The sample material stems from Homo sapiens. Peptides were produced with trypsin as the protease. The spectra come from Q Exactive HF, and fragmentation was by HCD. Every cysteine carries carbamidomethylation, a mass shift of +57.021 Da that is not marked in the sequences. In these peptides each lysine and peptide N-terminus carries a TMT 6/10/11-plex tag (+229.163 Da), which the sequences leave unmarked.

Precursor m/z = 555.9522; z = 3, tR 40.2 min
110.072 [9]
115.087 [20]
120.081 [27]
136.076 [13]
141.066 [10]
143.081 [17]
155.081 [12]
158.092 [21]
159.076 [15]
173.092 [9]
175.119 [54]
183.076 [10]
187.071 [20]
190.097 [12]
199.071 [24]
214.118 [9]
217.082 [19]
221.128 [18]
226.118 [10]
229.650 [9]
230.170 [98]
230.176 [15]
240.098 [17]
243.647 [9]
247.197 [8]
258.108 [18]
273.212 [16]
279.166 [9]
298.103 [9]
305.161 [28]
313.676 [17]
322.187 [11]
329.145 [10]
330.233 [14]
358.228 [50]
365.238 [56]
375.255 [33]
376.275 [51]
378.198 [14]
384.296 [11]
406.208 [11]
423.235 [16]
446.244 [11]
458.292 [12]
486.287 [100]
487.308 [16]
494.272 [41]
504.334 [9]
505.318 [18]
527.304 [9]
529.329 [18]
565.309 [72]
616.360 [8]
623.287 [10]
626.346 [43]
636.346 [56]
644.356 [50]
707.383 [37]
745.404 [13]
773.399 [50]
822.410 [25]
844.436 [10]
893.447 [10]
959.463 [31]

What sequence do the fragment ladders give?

The neutral mass of the precursor (m/z 555.9522, 3+) is 1664.835 Da.

y series | from C-terminus | start H2O + H+ (19.018):
y1 175.119: +156.101 = R
y2 322.187: +147.068 = F
y3 423.235: +101.048 = T
y4 494.272: +71.037 = A
y5 565.309: +71.037 = A
y6 636.346: +71.037 = A
y7 707.383: +71.037 = A
y8 822.410: +115.027 = D
y9 893.447: +71.037 = A
What is left from the last y ion to MH+: 772.40 = an unassigned stretch

b ladder (N-terminus first), start = proton (1.007):
b1 358.228: +357.221 = Q with the terminal +229.16
b2 486.287: +128.059 = Q
b4 644.356: +158.069 = perhaps A + S, or G + T (order unknown)
b5 773.399: +129.043 = E
b6 844.436: +71.037 = A
b7 959.463: +115.027 = D

Combined: QQ[158.069 Da]EADAAAATFR. These steps give only the mass of each gap.

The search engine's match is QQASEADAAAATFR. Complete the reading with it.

AS weighs 158.069, for the gap of 158.069.
Whole peptide: calculated 1664.832 Da, measured 1664.835.

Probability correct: 0.99
Assignments: 175.12: y1; 322.19: y2; 423.24: y3; 494.27: y4; 565.31: y5; 636.35: y6; 707.38: y7; 822.41: y8; 893.45: y9; 358.23: b1; 486.29: b2; 644.36: b4; 773.40: b5; 844.44: b6; 959.46: b7; 158.09: y1-NH3; 305.16: y2-NH3; 406.21: y3-NH3; 626.35: b4-H2O; 330.23: a1; 458.29: a2; 529.33: a3; 616.36: a4; 745.40: a5; 115.09: int(AA-CO); 141.07: int(AS-H2O); 143.08: int(AA); 155.08: int(AT-H2O); 159.08: int(AS); 173.09: int(AT); 187.07: int(AD); 199.07: int(SE-H2O); 214.12: int(AAA); 217.08: int(SE); 258.11: int(ADA); 329.15: int(ADAA); 120.08: Imm-F; 230.17: cleaved tag